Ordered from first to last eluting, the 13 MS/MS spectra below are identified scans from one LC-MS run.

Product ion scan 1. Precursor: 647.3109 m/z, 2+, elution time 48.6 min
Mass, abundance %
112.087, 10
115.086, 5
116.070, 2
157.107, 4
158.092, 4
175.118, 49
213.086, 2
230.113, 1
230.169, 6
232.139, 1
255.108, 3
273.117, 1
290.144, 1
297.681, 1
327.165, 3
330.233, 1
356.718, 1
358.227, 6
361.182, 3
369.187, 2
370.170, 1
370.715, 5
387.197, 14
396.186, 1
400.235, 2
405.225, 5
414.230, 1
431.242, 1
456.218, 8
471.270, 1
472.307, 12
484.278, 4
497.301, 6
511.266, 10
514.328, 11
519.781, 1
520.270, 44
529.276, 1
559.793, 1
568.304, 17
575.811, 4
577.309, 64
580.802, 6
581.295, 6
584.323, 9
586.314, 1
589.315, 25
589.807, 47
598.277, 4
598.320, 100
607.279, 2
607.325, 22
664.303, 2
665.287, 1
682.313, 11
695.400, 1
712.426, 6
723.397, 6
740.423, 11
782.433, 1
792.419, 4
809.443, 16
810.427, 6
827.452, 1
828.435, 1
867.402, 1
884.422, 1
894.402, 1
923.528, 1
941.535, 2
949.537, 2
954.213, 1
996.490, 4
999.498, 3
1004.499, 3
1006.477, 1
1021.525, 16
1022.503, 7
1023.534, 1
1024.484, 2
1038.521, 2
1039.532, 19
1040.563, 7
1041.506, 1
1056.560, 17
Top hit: [+229.1629]-QRPES[+79.9663]PDR (prob. 99%)
Peaks accounted for:
112.09	Imm-R-NH3
157.11	y(1)-H2O
158.09	y(1)-NH3
175.12	y(1)
213.09	int(PD)
230.17	cleaved tag
273.12	y(2)-NH3
290.14	y(2)
330.23	a(1)
358.23	b(1)
369.19	y(3)-H2O
370.17	y(3)-NH3
370.72	b(4)²⁺
387.20	y(3)
405.23	b(5)-H3PO4²⁺
456.22	y(4)-H3PO4
497.30	b(2)-NH3
511.27	b(7)-H3PO4²⁺
514.33	b(2)
598.32	parent-H3PO4²⁺
682.31	y(6)-H3PO4
712.43	a(4)
723.40	b(4)-NH3
740.42	b(4)
809.44	b(5)-H3PO4
1021.53	b(7)-H3PO4

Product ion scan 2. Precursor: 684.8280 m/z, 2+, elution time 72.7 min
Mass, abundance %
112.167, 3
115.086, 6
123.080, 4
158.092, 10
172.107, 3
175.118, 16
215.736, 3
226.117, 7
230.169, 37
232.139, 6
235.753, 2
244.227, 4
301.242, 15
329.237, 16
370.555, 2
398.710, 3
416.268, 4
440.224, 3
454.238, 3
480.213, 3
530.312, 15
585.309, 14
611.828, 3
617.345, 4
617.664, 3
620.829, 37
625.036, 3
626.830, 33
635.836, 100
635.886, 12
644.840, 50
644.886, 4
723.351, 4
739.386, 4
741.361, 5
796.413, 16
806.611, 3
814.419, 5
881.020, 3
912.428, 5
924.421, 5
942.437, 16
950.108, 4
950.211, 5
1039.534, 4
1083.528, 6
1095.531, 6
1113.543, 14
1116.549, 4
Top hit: [+229.1629]-VSNSS[+79.9663]AGPQGR (prob. 95%)
Peaks accounted for:
158.09	y(1)-NH3
175.12	y(1)
226.12	int(PQ)
230.17	cleaved tag
232.14	y(2)
301.24	a(1)
329.24	b(1)
416.27	b(2)
440.22	y(4)-NH3
530.31	b(3)
585.31	y(6)
617.35	b(4)
635.84	parent-H3PO4²⁺
741.36	y(8)-H3PO4
814.42	b(7)-H3PO4
942.44	y(10)-H3PO4
1039.53	b(9)-H3PO4

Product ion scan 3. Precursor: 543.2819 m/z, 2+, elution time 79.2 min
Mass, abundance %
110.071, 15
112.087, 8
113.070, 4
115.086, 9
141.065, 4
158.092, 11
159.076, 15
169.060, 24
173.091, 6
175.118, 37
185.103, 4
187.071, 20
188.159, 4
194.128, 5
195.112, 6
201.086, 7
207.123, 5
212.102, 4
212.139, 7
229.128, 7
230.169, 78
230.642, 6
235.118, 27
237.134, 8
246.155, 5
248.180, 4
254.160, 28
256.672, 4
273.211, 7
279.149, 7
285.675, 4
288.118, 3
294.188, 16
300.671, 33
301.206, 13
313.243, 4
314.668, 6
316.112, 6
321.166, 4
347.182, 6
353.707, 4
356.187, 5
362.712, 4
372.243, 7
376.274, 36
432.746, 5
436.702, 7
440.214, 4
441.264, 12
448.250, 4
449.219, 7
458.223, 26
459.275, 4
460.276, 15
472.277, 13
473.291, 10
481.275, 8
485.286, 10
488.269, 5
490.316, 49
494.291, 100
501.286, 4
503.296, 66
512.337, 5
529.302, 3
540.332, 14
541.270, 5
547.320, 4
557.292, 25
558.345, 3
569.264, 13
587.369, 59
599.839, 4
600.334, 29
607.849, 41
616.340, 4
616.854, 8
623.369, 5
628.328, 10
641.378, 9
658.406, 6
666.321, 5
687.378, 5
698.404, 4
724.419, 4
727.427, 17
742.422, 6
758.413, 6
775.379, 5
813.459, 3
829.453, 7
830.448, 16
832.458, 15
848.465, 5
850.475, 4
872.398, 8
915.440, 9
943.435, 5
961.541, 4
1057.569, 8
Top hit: [+229.1629]-AAS[+79.9663]VTTAR (prob. 85%) / [+229.1629]-AASVT[+79.9663]TAR (prob. 10%)
Peaks accounted for (best match):
112.09	Imm-R-NH3
158.09	y(1)-NH3
175.12	y(1)
229.13	y(2)-NH3
230.17	cleaved tag
246.16	y(2)
273.21	a(1)
301.21	b(1)
372.24	b(2)
441.26	b(3)-H3PO4
448.25	y(4)
494.29	parent-H3PO4²⁺
529.30	y(5)-H2O
540.33	b(4)-H3PO4
547.32	y(5)
616.34	y(6)-H3PO4
641.38	b(5)-H3PO4
687.38	y(7)-H3PO4
742.42	b(6)-H3PO4
813.46	b(7)-H3PO4

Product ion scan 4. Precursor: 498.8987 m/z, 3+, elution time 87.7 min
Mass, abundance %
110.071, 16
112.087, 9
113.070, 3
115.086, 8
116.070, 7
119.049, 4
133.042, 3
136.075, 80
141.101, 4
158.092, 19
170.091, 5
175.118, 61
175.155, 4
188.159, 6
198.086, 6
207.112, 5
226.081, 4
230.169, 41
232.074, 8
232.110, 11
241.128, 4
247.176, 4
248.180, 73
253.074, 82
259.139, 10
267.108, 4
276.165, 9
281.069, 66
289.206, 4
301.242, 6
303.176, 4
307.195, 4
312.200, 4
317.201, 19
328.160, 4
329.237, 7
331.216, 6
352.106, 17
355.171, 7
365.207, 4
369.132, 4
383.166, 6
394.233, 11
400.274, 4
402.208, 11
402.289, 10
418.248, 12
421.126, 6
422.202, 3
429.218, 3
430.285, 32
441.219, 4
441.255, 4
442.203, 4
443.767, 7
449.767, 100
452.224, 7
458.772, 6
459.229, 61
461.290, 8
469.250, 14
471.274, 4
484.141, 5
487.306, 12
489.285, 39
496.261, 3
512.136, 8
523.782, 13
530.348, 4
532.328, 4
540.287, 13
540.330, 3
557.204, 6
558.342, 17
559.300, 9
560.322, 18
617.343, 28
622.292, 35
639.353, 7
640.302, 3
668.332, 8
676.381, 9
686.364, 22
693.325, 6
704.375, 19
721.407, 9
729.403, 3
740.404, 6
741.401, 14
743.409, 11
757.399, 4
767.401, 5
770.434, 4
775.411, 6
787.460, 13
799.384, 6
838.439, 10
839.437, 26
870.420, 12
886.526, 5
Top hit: [+229.1629]-TSAAGSAYGGS[+79.9663]TR (prob. 98%)
Peaks accounted for:
112.09	Imm-R-NH3
136.08	Imm-Y
158.09	y(1)-NH3
175.12	y(1)
230.17	cleaved tag
259.14	y(2)-NH3
276.17	y(2)
331.22	b(1)
402.21	y(4)-H3PO4
418.25	b(2)
459.23	y(5)-H3PO4
461.29	a(3)
471.27	b(3)-H2O
489.29	b(3)
532.33	a(4)
557.20	y(5)
560.32	b(4)
617.34	b(5)
622.29	y(6)-H3PO4
676.38	a(6)
686.36	b(6)-H2O
693.33	y(7)-H3PO4
704.38	b(6)
757.40	b(7)-H2O
775.41	b(7)
Likely interfering peptide: [+229.1629]-VASAYTR/2 at m/z 498.79, with b(2) 400.27, b(3) 487.31, b(4) 558.34, y(6) 668.33, b(5) 721.41

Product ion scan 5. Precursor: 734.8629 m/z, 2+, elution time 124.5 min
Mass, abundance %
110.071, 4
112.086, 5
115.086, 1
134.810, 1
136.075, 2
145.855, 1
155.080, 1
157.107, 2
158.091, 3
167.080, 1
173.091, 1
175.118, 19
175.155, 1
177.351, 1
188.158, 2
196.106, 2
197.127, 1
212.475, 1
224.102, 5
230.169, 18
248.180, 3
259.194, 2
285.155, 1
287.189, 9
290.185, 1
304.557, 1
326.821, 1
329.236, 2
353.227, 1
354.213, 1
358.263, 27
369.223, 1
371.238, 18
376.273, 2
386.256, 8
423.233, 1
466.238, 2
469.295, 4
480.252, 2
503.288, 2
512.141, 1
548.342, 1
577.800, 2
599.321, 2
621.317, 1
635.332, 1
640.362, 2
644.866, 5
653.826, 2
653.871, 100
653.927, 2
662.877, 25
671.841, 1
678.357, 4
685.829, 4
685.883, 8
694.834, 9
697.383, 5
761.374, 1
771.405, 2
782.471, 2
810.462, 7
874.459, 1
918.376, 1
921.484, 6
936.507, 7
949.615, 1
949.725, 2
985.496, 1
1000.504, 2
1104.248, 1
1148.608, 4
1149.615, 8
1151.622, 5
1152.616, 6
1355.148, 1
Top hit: [+229.1629]-GVM[+15.9949]GGGGLGS[+79.9663]PVR (prob. 99%)
Peaks accounted for:
112.09	Imm-R-NH3
157.11	y(1)-H2O
158.09	y(1)-NH3
175.12	y(1)
230.17	cleaved tag
259.19	a(1)
285.16	int(GGGL)
287.19	b(1)
353.23	y(3)-H2O
354.21	y(3)-NH3
358.26	a(2)
371.24	y(3)
386.26	b(2)
469.30	b(3)-CH4SO
697.38	b(7)-CH4SO
761.37	b(7)
810.46	b(8)-CH4SO
874.46	b(8)
1000.50	b(10)-H3PO4

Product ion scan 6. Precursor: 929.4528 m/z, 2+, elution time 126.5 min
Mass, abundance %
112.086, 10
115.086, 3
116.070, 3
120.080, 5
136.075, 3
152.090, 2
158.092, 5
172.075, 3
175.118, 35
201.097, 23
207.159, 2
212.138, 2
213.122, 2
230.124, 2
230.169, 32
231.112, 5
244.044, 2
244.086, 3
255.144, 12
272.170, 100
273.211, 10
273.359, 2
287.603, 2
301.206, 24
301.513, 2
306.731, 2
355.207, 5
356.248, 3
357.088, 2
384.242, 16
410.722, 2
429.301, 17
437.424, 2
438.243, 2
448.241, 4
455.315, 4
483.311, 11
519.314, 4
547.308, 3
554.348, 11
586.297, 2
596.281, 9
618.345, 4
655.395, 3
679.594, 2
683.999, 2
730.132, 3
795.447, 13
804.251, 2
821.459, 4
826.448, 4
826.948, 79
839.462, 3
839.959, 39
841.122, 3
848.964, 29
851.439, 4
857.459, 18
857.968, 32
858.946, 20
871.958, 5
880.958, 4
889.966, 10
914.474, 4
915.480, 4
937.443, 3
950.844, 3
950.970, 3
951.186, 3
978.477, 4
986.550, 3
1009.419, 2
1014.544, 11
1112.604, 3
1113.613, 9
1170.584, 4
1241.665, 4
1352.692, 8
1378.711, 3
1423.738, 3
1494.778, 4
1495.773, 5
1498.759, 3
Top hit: [+229.1629]-AM[+15.9949]VATSDGVVQTT[+79.9663]PR (prob. 98%)
Peaks accounted for:
112.09	Imm-R-NH3
158.09	y(1)-NH3
175.12	y(1)
230.17	cleaved tag
255.14	y(2)-NH3
272.17	y(2)
273.21	a(1)
301.21	b(1)
355.21	y(3)-H3PO4
384.24	b(2)-CH4SO
448.24	b(2)
483.31	b(3)-CH4SO
519.31	a(3)
547.31	b(3)
554.35	b(4)-CH4SO
618.35	b(4)
655.40	b(5)-CH4SO
839.46	y(8)-H3PO4
914.47	b(8)-CH4SO
915.48	b(8)-CH4SO+i
937.44	y(8)
978.48	b(8)
1112.60	b(10)-CH4SO

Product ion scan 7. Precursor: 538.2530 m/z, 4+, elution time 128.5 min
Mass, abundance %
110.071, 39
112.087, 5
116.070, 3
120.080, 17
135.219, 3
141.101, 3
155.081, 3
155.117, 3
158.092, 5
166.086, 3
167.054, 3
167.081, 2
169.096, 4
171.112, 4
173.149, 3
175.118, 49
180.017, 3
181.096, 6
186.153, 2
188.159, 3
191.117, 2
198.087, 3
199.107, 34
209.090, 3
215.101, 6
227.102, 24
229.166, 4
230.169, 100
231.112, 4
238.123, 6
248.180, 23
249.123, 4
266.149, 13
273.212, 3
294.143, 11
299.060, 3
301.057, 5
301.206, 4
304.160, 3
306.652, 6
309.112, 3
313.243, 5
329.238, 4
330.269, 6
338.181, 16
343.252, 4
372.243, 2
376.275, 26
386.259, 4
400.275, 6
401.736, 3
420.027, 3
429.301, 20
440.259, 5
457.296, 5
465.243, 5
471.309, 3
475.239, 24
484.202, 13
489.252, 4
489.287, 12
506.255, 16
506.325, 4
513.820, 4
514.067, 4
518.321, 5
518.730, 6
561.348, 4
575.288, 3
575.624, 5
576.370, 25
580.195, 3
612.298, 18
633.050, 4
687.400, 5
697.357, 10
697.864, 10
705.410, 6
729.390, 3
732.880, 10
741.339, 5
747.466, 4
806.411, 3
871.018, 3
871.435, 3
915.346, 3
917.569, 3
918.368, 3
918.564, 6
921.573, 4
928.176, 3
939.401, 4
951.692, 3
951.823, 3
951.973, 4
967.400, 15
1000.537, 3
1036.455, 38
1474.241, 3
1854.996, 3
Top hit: [+42.0106]-ATPEFAK[+229.1629]PS[+79.9663]EEHHYR (prob. 99%)
Peaks accounted for:
110.07	Imm-H
112.09	Imm-R-NH3
120.08	Imm-F
158.09	y(1)-NH3
175.12	y(1)
215.10	b(2)
230.17	cleaved tag
238.12	y(3)²⁺
294.14	b(3)-H2O
306.65	y(4)²⁺
338.18	y(2)
475.24	y(3)
518.73	y(8)-H3PO4²⁺
576.37	int(FAK[+229.1629])
612.30	y(4)
697.36	y(9)-H3PO4²⁺
697.86	y(9)-H3PO4²⁺+i
705.41	int(EFAK[+229.1629])
732.88	y(10)-H3PO4²⁺
741.34	y(5)
806.41	y(11)-H3PO4²⁺
939.40	y(7)-H3PO4
1036.46	y(8)-H3PO4

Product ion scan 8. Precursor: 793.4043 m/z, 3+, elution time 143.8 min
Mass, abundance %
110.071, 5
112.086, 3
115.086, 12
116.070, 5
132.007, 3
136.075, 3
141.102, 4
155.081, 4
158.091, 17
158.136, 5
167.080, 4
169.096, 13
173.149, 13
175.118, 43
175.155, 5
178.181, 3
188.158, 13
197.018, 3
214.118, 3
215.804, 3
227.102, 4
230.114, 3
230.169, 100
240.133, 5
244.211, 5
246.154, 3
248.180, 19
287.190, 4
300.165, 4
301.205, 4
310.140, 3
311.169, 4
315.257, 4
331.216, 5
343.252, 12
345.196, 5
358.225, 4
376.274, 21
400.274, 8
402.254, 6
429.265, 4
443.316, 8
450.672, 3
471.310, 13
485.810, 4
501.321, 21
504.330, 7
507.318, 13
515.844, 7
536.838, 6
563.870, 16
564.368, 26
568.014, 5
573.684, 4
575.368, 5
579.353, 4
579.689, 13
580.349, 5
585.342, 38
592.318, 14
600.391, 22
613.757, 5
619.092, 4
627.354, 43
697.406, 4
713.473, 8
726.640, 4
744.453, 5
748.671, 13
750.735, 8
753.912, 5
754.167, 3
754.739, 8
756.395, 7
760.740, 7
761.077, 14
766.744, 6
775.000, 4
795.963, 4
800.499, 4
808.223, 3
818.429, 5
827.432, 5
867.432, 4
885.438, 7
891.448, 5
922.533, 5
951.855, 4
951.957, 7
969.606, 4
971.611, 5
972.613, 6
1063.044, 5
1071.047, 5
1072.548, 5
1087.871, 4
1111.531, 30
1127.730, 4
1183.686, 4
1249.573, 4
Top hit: [+229.1629]-TAVVLSGRSS[+79.9663]PEEEPAAAAAR (prob. 90%) / [+229.1629]-TAVVLSGRS[+79.9663]SPEEEPAAAAAR (prob. 10%)
Peaks accounted for (best match):
112.09	Imm-R-NH3
158.09	y(1)-NH3
175.12	y(1)
214.12	int(AAA)
230.17	cleaved tag
240.13	int(PAA)
246.15	y(2)
300.17	y(3)-NH3
311.17	int(PAAA)
331.22	b(1)
402.25	b(2)
501.32	b(3)
507.32	b(8)²⁺
585.34	b(10)-H3PO4²⁺
600.39	b(4)
627.35	y(7)
713.47	b(5)
756.40	y(8)
760.74	parent-H3PO4³⁺
761.08	parent-H3PO4³⁺+i
800.50	b(6)
827.43	b(14)-H3PO4²⁺
867.43	y(9)-H2O
885.44	y(9)
951.96	b(16)-NH3²⁺
1111.53	y(11)

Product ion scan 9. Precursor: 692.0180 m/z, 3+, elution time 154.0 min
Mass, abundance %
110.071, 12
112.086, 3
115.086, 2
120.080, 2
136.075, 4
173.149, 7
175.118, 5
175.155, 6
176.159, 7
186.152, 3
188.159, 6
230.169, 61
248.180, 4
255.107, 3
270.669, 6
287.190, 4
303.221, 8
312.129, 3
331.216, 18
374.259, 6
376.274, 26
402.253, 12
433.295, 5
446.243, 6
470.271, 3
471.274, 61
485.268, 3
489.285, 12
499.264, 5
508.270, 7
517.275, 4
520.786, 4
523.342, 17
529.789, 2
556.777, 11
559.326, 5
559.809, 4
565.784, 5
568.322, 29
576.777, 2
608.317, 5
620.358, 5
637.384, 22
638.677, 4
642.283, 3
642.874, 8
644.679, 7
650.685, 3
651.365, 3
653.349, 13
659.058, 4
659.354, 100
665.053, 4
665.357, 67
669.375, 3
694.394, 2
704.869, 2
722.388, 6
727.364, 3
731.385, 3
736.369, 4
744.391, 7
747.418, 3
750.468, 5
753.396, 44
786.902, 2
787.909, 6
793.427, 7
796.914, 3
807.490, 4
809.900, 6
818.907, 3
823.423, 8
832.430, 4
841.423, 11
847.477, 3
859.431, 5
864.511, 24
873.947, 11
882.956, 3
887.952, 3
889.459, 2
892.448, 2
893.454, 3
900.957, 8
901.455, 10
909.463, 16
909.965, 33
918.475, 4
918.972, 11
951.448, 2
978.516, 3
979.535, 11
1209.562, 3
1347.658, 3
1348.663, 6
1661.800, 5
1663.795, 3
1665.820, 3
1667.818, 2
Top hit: [+229.1629]-TAS[+79.9663]PTGDRDGGLNFK[+229.1629] (prob. 90%) / [+229.1629]-TASPT[+79.9663]GDRDGGLNFK[+229.1629] (prob. 5%)
Peaks accounted for (best match):
112.09	Imm-R-NH3
120.08	Imm-F
230.17	cleaved tag
303.22	a(1)
331.22	b(1)
374.26	a(2)
376.27	y(1)
402.25	b(2)
471.27	b(3)-H3PO4
499.26	b(8)-H3PO4²⁺
523.34	y(2)
556.78	b(9)-H3PO4²⁺
559.81	y(8)-NH3²⁺
568.32	y(8)²⁺
620.36	y(3)-NH3
637.38	y(3)
642.28	int(PTGDRD)
659.35	parent-H3PO4³⁺
669.38	b(5)-H3PO4
704.87	y(11)²⁺
727.36	b(13)-H3PO4²⁺
744.39	y(12)-H2O²⁺
750.47	y(4)
753.40	y(12)²⁺
787.91	y(13)-H3PO4²⁺
807.49	y(5)
823.42	y(14)-H3PO4²⁺
841.42	b(7)-H3PO4
847.48	y(6)-NH3
864.51	y(6)
979.54	y(7)

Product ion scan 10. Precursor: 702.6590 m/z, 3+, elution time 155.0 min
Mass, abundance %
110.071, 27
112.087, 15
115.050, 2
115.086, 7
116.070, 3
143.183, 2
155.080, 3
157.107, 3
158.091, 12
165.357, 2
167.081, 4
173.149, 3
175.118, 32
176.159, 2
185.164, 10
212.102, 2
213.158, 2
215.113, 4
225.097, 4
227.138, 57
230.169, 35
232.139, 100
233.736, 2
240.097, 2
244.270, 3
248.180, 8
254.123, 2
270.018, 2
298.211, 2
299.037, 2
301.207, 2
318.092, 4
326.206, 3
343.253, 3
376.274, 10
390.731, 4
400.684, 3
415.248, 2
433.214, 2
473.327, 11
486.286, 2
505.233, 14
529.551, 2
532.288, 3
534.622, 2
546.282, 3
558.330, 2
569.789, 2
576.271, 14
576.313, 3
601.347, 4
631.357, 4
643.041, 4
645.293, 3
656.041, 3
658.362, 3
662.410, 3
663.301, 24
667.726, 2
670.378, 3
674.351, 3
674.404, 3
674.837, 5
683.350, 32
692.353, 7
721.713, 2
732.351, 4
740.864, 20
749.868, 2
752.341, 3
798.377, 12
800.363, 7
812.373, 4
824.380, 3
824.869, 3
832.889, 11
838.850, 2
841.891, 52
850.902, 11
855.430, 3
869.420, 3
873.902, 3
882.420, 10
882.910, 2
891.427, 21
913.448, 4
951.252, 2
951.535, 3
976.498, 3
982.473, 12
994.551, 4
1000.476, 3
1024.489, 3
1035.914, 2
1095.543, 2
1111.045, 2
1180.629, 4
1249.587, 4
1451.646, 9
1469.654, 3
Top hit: [+42.0106]-ALVSDDLNRS[+79.9663]LHSAGTDGR (prob. 99%)
Peaks accounted for:
110.07	Imm-H
112.09	Imm-R-NH3
157.11	y(1)-H2O
158.09	y(1)-NH3
175.12	y(1)
185.16	int(LV-CO)
213.16	int(LV)
215.11	y(2)-NH3
225.10	int(HS)
227.14	b(2)
232.14	y(2)
298.21	a(3)
318.09	int(SDD)
326.21	b(3)
400.68	y(8)²⁺
505.23	y(5)
569.79	y(11)-H3PO4²⁺
576.27	y(6)
645.29	y(7)-H2O
663.30	y(7)
683.35	y(13)-H3PO4²⁺
740.86	y(14)-H3PO4²⁺
798.38	y(15)-H3PO4²⁺
800.36	y(8)
838.85	y(15)-NH3²⁺
841.89	y(16)-H3PO4²⁺
891.43	y(17)-H3PO4²⁺
913.45	y(9)
982.47	y(10)-H3PO4
1095.54	b(10)-H3PO4

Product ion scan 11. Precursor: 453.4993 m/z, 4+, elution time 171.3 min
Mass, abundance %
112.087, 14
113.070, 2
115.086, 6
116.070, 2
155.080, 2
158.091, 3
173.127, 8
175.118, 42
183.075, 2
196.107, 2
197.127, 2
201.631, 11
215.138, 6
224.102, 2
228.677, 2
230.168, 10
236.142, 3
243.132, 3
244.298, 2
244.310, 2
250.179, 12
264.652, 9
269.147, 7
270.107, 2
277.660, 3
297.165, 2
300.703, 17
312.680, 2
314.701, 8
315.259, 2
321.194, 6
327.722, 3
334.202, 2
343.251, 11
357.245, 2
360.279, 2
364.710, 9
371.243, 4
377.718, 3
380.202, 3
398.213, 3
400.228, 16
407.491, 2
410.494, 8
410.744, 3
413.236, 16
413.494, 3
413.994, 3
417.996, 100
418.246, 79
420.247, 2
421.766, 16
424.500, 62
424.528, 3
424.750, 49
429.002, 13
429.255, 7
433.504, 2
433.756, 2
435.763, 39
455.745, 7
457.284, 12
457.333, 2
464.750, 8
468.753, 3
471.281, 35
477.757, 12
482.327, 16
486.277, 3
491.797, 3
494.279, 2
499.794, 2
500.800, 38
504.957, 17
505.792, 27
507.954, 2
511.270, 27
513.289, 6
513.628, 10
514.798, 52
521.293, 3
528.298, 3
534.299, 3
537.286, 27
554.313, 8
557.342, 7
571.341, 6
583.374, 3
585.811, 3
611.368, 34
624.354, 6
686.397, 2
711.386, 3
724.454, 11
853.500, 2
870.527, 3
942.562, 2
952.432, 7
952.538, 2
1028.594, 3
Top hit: [+229.1629]-IRELEASLTS[+79.9663]ARR (prob. 85%) / [+229.1629]-IRELEASLT[+79.9663]SARR (prob. 5%) / [+229.1629]-IRELEAS[+79.9663]LTSARR (prob. 5%)
Peaks accounted for (best match):
112.09	Imm-R-NH3
158.09	y(1)-NH3
175.12	y(1)
201.63	y(3)²⁺
224.10	y(5)³⁺
230.17	cleaved tag
236.14	y(4)-H3PO4²⁺
250.18	b(2)²⁺
314.70	b(3)²⁺
315.26	a(1)
343.25	b(1)
371.24	b(4)²⁺
429.00	parent-H3PO4⁴⁺
429.26	parent-H3PO4⁴⁺+i
435.76	b(5)²⁺
471.28	b(6)²⁺
482.33	b(2)-NH3
505.79	b(7)-H2O²⁺
514.80	b(7)²⁺
571.34	b(8)²⁺
611.37	b(3)-NH3
724.45	b(4)-NH3
853.50	b(5)-NH3
870.53	b(5)
1028.59	b(7)

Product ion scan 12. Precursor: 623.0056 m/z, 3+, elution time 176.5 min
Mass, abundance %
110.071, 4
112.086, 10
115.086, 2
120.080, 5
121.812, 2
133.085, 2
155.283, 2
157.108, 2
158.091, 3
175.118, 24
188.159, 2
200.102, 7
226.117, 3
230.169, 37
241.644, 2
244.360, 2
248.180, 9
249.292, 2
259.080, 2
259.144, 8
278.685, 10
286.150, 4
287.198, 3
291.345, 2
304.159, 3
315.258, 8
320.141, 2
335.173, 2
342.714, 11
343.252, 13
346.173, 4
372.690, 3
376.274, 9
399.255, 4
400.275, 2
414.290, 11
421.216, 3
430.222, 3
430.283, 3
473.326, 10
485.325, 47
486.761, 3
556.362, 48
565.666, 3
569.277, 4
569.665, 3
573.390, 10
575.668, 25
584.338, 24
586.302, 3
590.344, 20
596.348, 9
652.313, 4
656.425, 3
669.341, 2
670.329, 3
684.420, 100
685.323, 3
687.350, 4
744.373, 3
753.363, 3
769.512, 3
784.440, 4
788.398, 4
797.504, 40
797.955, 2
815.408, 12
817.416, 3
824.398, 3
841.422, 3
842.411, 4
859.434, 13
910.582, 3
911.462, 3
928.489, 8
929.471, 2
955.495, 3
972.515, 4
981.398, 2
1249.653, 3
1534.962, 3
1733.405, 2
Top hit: [+229.1629]-IAAAQLLATTS[+79.9663]GRER (prob. 85%) / [+229.1629]-IAAAQLLATT[+79.9663]SGRER (prob. 10%)
Peaks accounted for (best match):
112.09	Imm-R-NH3
157.11	y(1)-H2O
158.09	y(1)-NH3
175.12	y(1)
200.10	int(AQ)
230.17	cleaved tag
259.14	y(4)²⁺
286.15	y(2)-H2O
304.16	y(2)
315.26	a(1)
343.25	b(1)
399.26	int(LLAT)
414.29	b(2)
430.22	y(8)-H3PO4²⁺
485.33	b(3)
486.76	y(9)-H3PO4²⁺
556.36	b(4)
586.30	y(5)-H3PO4
590.34	parent-H3PO4³⁺
656.43	a(5)
684.42	b(5)
687.35	y(6)-H3PO4
769.51	a(6)
788.40	y(7)-H3PO4
797.50	b(6)
797.96	b(14)-H3PO4²⁺
859.43	y(8)-H3PO4
910.58	b(7)
972.52	y(9)-H3PO4

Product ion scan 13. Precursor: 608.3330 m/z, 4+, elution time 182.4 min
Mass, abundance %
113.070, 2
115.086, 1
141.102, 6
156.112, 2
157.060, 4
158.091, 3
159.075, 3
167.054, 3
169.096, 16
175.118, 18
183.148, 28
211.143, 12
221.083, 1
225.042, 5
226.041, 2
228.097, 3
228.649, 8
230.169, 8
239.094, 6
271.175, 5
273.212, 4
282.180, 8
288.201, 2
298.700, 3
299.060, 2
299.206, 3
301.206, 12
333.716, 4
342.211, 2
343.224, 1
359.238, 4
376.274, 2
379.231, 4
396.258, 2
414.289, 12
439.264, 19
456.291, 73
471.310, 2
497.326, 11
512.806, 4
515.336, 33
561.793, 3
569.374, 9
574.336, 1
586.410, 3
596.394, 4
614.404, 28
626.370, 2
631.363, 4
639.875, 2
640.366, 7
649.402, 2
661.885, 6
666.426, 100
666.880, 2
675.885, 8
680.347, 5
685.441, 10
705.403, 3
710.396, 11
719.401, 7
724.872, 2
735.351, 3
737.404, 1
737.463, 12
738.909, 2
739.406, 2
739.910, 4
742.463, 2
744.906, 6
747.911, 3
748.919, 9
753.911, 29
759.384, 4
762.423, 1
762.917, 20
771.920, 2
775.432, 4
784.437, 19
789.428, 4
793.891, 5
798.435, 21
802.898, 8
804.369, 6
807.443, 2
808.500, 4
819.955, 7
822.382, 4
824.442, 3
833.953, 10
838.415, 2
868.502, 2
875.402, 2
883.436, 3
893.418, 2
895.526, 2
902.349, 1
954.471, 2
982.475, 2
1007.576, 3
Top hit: [+229.1629]-ALTVAGGS[+79.9663]RPGTASSAAPLPAIR (prob. 98%)
Peaks accounted for:
141.10	int(AP-CO)
158.09	y(1)-NH3
159.08	int(GT)
169.10	int(AP)
175.12	y(1)
183.15	int(PL-CO)
211.14	int(PL)
228.65	y(4)²⁺
230.17	cleaved tag
271.18	y(2)-NH3
273.21	a(1)
282.18	int(APL)
288.20	y(2)
301.21	b(1)
333.72	y(6)²⁺
342.21	y(3)-NH3
359.24	y(3)
379.23	int(APLP)
414.29	b(2)
439.26	y(4)-NH3
456.29	y(4)
497.33	b(3)-H2O
512.81	b(9)-H3PO4²⁺
515.34	b(3)
561.79	b(9)²⁺
569.37	y(5)
586.41	a(4)
596.39	b(4)-H2O
614.40	b(4)
640.37	b(12)-H3PO4²⁺
649.40	y(6)-NH3
666.43	y(6)
675.89	b(13)-H3PO4²⁺
680.35	b(12)-H2O²⁺
685.44	b(5)
719.40	b(14)-H3PO4²⁺
724.87	b(13)²⁺
737.46	y(7)
742.46	b(6)
759.38	b(14)-H2O²⁺
762.92	b(15)-H3PO4²⁺
798.44	b(16)-H3PO4²⁺
802.90	b(15)-H2O²⁺
808.50	y(8)
824.44	y(18)-H3PO4²⁺
833.95	b(17)-H3PO4²⁺
838.42	b(16)-H2O²⁺
868.50	b(8)-H3PO4
895.53	y(9)

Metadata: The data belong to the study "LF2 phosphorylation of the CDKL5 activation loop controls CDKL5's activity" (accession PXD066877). The sample under study is from Chlamydomonas reinhardtii. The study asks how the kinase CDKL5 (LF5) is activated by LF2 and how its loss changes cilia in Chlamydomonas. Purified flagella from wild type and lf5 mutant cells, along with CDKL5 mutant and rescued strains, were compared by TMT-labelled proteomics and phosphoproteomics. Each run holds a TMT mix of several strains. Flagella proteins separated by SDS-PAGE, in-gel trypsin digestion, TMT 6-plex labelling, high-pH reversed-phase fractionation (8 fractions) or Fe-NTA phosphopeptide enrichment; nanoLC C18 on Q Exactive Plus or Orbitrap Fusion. The sample: method: TMT 6-plex, Q Exactive Plus. Protease: trypsin. Fragmentation by HCD.